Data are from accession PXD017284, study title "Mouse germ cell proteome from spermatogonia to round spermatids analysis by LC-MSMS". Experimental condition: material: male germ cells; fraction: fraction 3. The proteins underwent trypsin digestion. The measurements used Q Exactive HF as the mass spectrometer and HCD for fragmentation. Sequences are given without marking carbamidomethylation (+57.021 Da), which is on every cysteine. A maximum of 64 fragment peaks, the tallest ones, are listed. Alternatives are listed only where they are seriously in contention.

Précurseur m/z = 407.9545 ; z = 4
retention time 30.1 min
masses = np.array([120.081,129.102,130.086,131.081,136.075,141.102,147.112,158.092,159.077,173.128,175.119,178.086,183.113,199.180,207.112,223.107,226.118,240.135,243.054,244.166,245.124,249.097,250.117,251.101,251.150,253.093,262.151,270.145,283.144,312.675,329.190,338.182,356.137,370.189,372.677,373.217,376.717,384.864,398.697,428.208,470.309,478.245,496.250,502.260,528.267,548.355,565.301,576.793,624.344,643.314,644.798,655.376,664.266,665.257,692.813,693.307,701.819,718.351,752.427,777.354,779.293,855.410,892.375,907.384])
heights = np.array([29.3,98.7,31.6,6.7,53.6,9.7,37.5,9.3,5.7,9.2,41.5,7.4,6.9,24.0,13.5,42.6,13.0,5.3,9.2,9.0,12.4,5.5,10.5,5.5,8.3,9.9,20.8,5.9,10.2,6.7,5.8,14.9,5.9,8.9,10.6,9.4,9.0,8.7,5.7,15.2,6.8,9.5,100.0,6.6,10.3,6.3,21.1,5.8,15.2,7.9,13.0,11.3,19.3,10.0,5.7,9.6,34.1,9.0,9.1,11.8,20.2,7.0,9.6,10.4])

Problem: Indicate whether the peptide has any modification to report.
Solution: No, none to report.

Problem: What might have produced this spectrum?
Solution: IINYRDDDKSFSR
Reliability: 0.99
Could also be: none

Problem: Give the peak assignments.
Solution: imm F = 120.081; imm Y = 136.075; y1-NH3 = 158.092; y1 = 175.119; a2 = 199.180; y2-NH3 = 245.124; y2 = 262.151; y5(2+) = 312.675; y6(2+) = 370.189; y4-H2O = 478.245; y4 = 496.250; y5 = 624.344; y10(2+) = 644.798; y11-H2O(2+) = 692.813; y11-NH3(2+) = 693.307; y11(2+) = 701.819

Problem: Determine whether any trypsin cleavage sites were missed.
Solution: Yes: after R5 and K9 (2 in all).

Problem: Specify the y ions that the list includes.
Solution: y1, y2, y4, y5, y6, y10 and y11.